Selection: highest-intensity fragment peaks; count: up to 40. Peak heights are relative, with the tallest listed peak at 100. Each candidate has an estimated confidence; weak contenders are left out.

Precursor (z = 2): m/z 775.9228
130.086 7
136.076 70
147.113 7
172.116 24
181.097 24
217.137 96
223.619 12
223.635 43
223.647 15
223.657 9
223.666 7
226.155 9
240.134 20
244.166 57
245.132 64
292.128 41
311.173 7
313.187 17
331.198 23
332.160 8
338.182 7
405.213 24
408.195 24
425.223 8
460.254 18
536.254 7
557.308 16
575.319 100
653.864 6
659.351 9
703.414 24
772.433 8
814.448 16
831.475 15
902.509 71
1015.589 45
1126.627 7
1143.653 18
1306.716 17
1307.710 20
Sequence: MLYQLAQKPFSPK
Match confidence: 0.99
Modified residues: none | Formula: C73H115N17O18S | Calculated mass: 1549.8327 Da | Error: -1.0 ppm | Bond coverage: 10 of 12 | Order taken from the database: M1-L2, P9-F10
Interpreted peaks:
147.113 y(1)
244.166 y(2)
331.198 y(3)
575.319 y(5)
703.414 y(6)
831.475 y(7)
902.509 y(8)
1015.589 y(9)
1143.653 y(10)
1306.716 y(11)
653.864 y(11)^2
245.132 b(2)
408.195 b(3)
536.254 b(4)
130.086 y(1)-17
226.155 y(2)-18
313.187 y(3)-18
460.254 y(4)-18
557.308 y(5)-18
814.448 y(7)-17
1126.627 y(10)-17
217.137 a(2)
292.128 int. YQ
332.160 int. PFS
405.213 int. LYQ
136.076 Y immonium
1307.710 y(11) isotope

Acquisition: The sample is from Cajanus cajan. Leaf proteomes of pod borer susceptible Cajanus cajan and resistant wild relative Cajanus platycarpus are compared after Helicoverpa armigera herbivory. The design likely includes control and herbivore-fed leaves at time points such as 96 h. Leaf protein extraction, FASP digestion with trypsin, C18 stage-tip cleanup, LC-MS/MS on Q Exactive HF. The sample: material: leaf. Protease used: trypsin. What were the spectra measured on? Q Exactive HF.